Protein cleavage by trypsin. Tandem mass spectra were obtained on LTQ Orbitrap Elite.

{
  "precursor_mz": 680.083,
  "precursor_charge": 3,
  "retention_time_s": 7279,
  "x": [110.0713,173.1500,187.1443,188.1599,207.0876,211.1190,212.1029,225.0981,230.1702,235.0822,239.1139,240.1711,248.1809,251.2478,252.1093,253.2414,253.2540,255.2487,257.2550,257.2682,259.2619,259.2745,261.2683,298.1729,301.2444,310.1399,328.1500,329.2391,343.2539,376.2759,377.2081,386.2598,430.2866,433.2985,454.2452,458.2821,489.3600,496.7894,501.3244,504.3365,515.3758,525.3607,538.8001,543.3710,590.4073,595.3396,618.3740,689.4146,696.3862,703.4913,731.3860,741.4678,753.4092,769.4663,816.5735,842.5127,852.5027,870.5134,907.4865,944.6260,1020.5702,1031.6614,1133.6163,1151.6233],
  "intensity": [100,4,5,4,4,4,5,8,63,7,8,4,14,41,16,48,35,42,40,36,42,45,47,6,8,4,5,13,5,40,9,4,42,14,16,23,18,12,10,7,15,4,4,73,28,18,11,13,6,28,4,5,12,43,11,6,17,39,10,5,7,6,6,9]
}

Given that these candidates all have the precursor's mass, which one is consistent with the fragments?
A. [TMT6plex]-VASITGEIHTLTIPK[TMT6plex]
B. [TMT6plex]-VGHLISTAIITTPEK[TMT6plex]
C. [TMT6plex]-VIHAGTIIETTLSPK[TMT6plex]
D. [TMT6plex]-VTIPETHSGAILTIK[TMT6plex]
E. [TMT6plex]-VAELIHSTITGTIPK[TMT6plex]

The answer is [TMT6plex]-VTIPETHSGAILTIK[TMT6plex], option D.

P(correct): 0.99
Marked peaks: 110.07 H immonium | 207.09 int(HS-H2O) | 211.12 int(TH-CO) | 225.10 int(HS) | 230.17 cleaved tag | 239.11 int(TH) | 301.24 a1 | 310.14 int(PET-H2O) | 328.15 int(PET) | 329.24 b1 | 376.28 y1 | 430.29 b2 | 489.36 y2 | 515.38 a3 | 525.36 b3-H2O | 538.80 b8-H2O^2+ | 543.37 b3 | 590.41 y3 | 703.49 y4 | 741.47 a5 | 769.47 b5 | 816.57 y5 | 842.51 a6 | 852.50 b6-H2O | 870.51 b6 | 944.63 y7 | 1031.66 y8 | 1133.62 b9-H2O | 1151.62 b9